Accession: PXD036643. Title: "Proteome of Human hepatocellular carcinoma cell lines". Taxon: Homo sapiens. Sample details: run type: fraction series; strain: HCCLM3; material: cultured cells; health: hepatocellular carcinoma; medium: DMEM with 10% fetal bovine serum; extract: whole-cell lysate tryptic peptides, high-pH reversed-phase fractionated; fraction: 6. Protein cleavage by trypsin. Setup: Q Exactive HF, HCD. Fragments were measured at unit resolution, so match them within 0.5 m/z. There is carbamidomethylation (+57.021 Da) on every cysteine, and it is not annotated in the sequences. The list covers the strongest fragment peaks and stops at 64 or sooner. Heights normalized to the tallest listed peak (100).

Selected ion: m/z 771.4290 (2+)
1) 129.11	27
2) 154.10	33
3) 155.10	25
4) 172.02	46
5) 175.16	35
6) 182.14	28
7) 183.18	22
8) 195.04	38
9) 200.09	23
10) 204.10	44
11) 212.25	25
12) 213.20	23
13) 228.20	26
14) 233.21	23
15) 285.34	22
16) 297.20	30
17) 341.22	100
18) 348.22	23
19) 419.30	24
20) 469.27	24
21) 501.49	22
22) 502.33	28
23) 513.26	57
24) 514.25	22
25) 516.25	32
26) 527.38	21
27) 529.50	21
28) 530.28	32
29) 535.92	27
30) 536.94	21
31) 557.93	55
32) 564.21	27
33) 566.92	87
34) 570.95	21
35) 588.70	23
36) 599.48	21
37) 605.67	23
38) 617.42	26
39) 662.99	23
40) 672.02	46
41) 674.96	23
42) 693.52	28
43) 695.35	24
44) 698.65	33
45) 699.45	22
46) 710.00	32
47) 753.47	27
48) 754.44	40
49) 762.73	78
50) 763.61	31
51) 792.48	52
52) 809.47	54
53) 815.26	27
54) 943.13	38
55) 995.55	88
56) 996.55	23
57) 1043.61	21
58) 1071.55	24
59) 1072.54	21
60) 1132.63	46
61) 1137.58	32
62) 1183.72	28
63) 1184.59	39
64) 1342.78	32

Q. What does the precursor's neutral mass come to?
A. The value is 1540.843 Da, the product of (m/z − 1.00728) and 2.

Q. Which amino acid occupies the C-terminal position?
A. It is lysine (K).

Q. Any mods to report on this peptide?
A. None to report.

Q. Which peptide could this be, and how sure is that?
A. QAPLHSVVQQLHGK
Estimated confidence: very strong

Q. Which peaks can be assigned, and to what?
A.
m/z 204.10: y2
m/z 341.22: y3
m/z 809.47: y7
m/z 995.55: y9
m/z 1132.63: y10
m/z 566.92: y10(2+)
m/z 1342.78: y12
m/z 672.02: y12(2+)
m/z 200.09: b2
m/z 297.20: b3
m/z 129.11: y1-H2O
m/z 662.99: y12-H2O(2+)
m/z 182.14: b2-H2O
m/z 530.28: b5-NH3
m/z 617.42: b6-NH3
m/z 1071.55: b10-NH3
m/z 1183.72: b11-H2O
m/z 172.02: a2
m/z 698.65: b13(2+) or y13-H2O(2+)
m/z 762.73: parent-H2O(2+)
m/z 996.55: y9+i

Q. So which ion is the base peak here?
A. Ion y3 is the peak at m/z 341.22: the last 3 residues (HGK), charge 1+.

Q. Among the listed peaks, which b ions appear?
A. b2 and b3.

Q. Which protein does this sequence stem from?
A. Ribosomal protein S6 kinase alpha-1 (RPS6KA1, Q15418), residues 397 to 410.